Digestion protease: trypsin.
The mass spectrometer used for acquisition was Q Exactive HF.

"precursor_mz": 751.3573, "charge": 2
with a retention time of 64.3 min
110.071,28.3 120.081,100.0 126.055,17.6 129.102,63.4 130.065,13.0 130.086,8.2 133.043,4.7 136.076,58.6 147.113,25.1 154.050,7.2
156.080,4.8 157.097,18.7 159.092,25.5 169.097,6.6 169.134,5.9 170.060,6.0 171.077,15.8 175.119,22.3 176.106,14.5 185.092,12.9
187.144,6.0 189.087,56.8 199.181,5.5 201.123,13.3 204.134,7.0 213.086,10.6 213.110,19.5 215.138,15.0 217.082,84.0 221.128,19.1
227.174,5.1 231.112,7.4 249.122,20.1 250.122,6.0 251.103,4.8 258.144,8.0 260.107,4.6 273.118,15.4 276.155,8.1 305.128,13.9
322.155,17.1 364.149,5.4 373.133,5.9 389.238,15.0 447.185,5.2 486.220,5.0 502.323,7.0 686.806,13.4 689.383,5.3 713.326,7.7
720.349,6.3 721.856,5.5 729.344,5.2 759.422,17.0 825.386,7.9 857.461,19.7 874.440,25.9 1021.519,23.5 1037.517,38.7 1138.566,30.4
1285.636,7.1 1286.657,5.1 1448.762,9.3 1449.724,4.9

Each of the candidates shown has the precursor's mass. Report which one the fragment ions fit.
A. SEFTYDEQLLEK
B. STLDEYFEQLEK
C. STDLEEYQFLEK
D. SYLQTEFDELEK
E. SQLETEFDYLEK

It is A, SEFTYDEQLLEK.

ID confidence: 99%
Fragment matches: 120.081 is immonium F; 217.082 is b(2); 129.102 is y(1)-H2O; 136.076 is immonium Y; 189.087 is a(2); 1037.517 is y(8); 1138.566 is y(9); 874.440 is y(7); 147.113 is y(1); 249.122 is int. FT; 221.128 is int. FT-CO; 759.422 is y(6); 389.238 is y(3); 130.086 is y(1)-NH3; 276.155 is y(2); 258.144 is y(2)-H2O; 231.112 is int. FT-H2O; 1285.636 is y(10); 502.323 is y(4); 373.133 is int. DEQ; 199.181 is int. LL-CO; 364.149 is b(3); 447.185 is b(4)-H2O; 227.174 is int. LL; 486.220 is int. DEQL